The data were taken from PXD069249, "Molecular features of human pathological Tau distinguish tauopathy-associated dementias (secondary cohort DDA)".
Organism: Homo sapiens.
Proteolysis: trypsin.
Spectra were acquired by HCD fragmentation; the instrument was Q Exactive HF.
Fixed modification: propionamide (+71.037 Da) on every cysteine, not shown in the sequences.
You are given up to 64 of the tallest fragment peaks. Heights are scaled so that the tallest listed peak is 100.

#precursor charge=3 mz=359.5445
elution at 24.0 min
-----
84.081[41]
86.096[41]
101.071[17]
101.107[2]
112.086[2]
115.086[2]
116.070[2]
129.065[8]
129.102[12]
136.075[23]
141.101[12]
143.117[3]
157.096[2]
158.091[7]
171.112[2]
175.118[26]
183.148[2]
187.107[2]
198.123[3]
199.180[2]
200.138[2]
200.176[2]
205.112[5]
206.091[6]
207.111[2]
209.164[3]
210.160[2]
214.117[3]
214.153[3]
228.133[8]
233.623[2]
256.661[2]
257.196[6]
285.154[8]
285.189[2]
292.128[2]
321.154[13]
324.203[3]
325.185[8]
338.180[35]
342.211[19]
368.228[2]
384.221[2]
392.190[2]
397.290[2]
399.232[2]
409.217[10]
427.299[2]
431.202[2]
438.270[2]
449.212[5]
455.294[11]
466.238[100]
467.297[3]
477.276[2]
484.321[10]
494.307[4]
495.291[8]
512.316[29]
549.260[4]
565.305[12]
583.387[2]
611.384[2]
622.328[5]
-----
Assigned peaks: {"175.118": "y1 +R", "338.180": "y2 +Y", "409.217": "y3 +A", "205.112": "y3²⁺", "466.238": "y4 +G", "233.623": "y4²⁺", "565.305": "y5 +V", "622.328": "y6 +G", "342.211": "b3 +KVN", "455.294": "b4 +L", "512.316": "b5 +G", "256.661": "b5²⁺", "611.384": "b6 +V", "158.091": "y1-NH3", "321.154": "y2-NH3", "392.190": "y3-NH3", "449.212": "y4-NH3", "210.160": "b2-H2O", "324.203": "b3-H2O", "325.185": "b3-NH3", "438.270": "b4-NH3", "494.307": "b5-H2O", "495.291": "b5-NH3", "101.107": "a1", "200.176": "a2", "427.299": "a4", "484.321": "a5", "583.387": "a6", "101.071": "internal GA-CO", "129.065": "internal GA", "129.102": "internal GV-CO", "143.117": "internal LG-CO", "157.096": "internal GV", "171.112": "internal LG", "200.138": "internal NL-CO", "214.117": "internal VN", "228.133": "internal NL", "285.154": "internal NLG", "292.128": "internal GAY", "384.221": "internal VNLG", "84.081": "imm(K-NH3)", "86.096": "imm(L/I)", "112.086": "imm(R-NH3)", "136.075": "imm(Y)"}
Leading candidate: KVNLGVGAYR
Probability: 0.99
Modifications: none; Elemental formula: C48H81N15O13; Precursor error: -2.0 ppm; Intensity explained: 89%; Bonds covered: 7 of 9; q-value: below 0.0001; Source protein: Aspartate aminotransferase, cytoplasmic (GOT1, P17174); Residues: 33-42; Precursor neutral mass: 1075.612 Da; Order taken from the database: K1-N3